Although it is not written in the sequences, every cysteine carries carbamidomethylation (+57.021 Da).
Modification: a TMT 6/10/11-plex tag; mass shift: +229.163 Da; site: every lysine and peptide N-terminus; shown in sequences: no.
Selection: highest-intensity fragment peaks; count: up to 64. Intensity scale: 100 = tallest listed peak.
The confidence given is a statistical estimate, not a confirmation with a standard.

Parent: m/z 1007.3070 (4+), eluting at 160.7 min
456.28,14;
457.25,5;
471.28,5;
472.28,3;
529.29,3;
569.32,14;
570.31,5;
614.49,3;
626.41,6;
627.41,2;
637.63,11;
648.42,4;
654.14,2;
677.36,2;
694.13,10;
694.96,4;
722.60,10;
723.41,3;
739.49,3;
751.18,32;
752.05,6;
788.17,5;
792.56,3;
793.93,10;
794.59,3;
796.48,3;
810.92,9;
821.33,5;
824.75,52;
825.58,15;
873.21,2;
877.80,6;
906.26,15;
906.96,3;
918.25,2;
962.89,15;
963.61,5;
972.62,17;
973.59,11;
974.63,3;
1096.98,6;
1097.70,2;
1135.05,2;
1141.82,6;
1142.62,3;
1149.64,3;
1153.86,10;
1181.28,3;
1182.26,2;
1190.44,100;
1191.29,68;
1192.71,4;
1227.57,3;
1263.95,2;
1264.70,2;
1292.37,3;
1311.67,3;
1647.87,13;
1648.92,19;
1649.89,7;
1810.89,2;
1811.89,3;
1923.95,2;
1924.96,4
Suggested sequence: LQPPPPLPFGLGGFPPPPGVSPAEAAGVGEGLGLGLPSPR (0.90)
Modified residues: only the fixed ones
Calculated mass: 4025.1981 Da
Backbone bonds with an ion: 13 of 39
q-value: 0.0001
Protein: Proline-rich protein PRCC (PRCC, Q92733)
Residues: 77-116
Precursor neutral mass: 4025.199 Da
Peaks accounted for: 1190.44 y26^2+, 824.75 b14^2+, 751.18 b13^2+, 972.62 b7, 569.32 y5, 456.28 y4, 1647.87 b14, 973.59 b7 isotope, 637.63 b10^2+, 722.60 b12^2+, 694.13 b11^2+, 626.41 y6, 1141.82 y25^2+, 471.28 b2, 457.25 y4 isotope, 570.31 y5 isotope, 648.42 b4-NH3, 1292.37 y28^2+, 1311.67 y29-H2O^2+, 796.48 y8, 739.49 y7, 1181.28 y26-H2O^2+, 1263.95 y27^2+, 627.41 y6 isotope

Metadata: Sampled organism(s): Homo sapiens. Experimental condition: fraction: 5. Protein cleavage by trypsin. The instrument in this experiment was Orbitrap Fusion Lumos; ions were fragmented by CID. MS2 resolution: low (0.5 m/z tolerance).